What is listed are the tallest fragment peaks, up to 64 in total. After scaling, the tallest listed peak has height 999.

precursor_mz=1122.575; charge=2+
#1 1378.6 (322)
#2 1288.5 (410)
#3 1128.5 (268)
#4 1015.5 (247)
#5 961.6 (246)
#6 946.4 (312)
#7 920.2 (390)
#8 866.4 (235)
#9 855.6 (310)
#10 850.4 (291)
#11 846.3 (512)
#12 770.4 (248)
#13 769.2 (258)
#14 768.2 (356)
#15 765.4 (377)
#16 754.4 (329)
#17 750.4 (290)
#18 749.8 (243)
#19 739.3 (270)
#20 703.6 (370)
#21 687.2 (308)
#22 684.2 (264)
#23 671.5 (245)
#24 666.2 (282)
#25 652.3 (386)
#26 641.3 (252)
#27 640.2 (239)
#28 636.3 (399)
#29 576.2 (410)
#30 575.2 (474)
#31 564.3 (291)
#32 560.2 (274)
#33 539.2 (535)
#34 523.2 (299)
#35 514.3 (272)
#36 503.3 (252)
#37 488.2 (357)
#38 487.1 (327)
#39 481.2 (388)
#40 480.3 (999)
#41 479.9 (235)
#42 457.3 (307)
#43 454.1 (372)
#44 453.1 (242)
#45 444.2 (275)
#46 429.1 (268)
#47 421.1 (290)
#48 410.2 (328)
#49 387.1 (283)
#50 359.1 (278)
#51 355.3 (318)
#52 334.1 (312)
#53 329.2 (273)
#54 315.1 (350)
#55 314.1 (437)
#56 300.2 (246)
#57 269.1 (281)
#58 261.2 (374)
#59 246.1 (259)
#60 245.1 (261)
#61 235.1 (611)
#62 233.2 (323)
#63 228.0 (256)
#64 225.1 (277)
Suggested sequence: (pyro)-QLAENLDVAEWNWLVPHVK, probability 90%
Modifications: cyclisation to pyroglutamate on the N-terminus | Chemical formula: C105H154N26O29 | Backbone bonds with an ion: 5 of 18 | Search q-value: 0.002 | Protein match: DUF2288 domain-containing protein (Tery_1820, Q114J7) | Residues: 7-25 | Species: Trichodesmium erythraeum
Assigned peaks: 480.3 is y4; 539.2 is b5; 481.2 is y4 isotope; 652.3 is b6; 1378.6 is y11; 750.4 is b7-NH3; 225.1 is b2; 739.3 is a7 or y12++; 866.4 is b8

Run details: Material from Trichodesmium erythraeum IMS101 was analysed. Sample details: strain: IMS101. Digestion: trypsin. Recorded on Orbitrap Fusion. MS2 resolution: low (0.5 m/z tolerance).